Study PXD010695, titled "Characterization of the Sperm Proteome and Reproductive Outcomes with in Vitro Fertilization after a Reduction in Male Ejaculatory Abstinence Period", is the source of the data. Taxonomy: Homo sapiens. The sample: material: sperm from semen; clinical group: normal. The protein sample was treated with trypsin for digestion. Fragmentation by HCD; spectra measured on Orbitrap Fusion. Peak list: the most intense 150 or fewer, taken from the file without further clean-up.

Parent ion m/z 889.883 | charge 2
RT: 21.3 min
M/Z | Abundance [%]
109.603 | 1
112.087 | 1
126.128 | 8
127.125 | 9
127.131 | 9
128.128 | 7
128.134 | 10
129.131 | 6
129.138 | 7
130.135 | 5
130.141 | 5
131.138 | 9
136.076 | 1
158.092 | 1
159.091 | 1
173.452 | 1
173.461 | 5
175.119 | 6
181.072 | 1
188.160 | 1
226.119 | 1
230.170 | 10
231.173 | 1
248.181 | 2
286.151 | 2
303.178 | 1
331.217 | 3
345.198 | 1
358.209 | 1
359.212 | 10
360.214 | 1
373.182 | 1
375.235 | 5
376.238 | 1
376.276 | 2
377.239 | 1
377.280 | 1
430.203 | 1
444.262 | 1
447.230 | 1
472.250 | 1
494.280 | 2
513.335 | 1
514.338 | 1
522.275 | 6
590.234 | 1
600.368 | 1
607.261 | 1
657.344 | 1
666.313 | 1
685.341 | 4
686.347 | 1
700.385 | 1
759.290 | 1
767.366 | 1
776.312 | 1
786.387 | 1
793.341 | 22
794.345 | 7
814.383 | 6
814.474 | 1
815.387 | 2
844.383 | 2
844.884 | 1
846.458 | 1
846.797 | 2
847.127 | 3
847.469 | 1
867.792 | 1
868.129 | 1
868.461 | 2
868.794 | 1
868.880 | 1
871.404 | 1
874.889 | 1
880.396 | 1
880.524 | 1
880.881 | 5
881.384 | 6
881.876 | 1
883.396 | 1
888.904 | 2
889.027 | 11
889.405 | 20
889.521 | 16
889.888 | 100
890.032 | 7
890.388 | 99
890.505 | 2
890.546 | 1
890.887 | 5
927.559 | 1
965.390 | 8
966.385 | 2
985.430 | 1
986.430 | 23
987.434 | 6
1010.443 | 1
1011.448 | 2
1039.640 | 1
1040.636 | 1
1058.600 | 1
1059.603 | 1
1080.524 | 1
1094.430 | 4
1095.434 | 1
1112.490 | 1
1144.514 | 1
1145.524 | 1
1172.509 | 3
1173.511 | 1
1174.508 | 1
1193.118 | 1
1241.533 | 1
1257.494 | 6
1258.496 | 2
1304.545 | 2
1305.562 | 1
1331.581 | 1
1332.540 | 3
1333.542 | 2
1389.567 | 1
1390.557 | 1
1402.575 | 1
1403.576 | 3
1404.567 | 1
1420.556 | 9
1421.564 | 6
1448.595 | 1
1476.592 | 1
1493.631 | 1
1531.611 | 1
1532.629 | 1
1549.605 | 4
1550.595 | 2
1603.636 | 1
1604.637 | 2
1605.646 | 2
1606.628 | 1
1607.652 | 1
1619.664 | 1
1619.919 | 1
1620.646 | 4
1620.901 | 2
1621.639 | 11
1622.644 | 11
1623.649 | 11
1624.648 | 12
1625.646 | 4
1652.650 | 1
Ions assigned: 175.12: y1, 303.18: y2, 447.23: y4, 607.26: y5, 793.34: y6, 965.39: y8, 1094.43: y9, 1257.49: y10, 1420.56: y11, 359.21: b1, 522.28: b2, 685.34: b3, 814.38: b4, 871.40: b5, 986.43: b6, 1172.51: b7, 1332.54: b8, 1389.57: b9, 1476.59: b10, 158.09: y1-NH3, 286.15: y2-NH3, 373.18: y3-NH3, 430.20: y4-NH3, 590.23: y5-NH3, 776.31: y6-NH3, 331.22: a1, 494.28: a2, 657.34: a3, 786.39: a4, 1144.51: a7, 1304.55: a8, 1448.60: a10, 880.88: prec-H2O 2+, 889.89: prec 2+, 112.09: imm R-NH3, 136.08: imm Y, 159.09: imm W, 230.17: tag ion, 126.13: reporter ion, 127.13: reporter ion, 127.13: reporter ion, 128.13: reporter ion, 128.13: reporter ion, 129.13: reporter ion, 129.14: reporter ion, 130.14: reporter ion, 130.14: reporter ion, 131.14: reporter ion, 231.17: tag ion 13C, 360.21: b1 13C, 686.35: b3 13C, 794.35: y6 13C, 815.39: b4 13C, 881.38: prec-H2O 2+ 13C, 890.39: prec 2+ 13C, 890.89: prec 2+ 13C2, 966.39: y8 13C, 987.43: b6 13C, 1095.43: y9 13C, 1145.52: a7 13C, 1173.51: b7 13C, 1174.51: b7 13C2, 1258.50: y10 13C, 1333.54: b8 13C, 1421.56: y11 13C
Possible identities:
1. (+229.16)-EYYEGDWC(+57.02)GSQR (near certain, 99%)
Modified residues: a TMT 6/10/11-plex tag on the N-terminus and carbamidomethylation on C8 | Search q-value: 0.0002 | Protein: MORN repeat-containing protein 3 (MORN3, Q6PF18)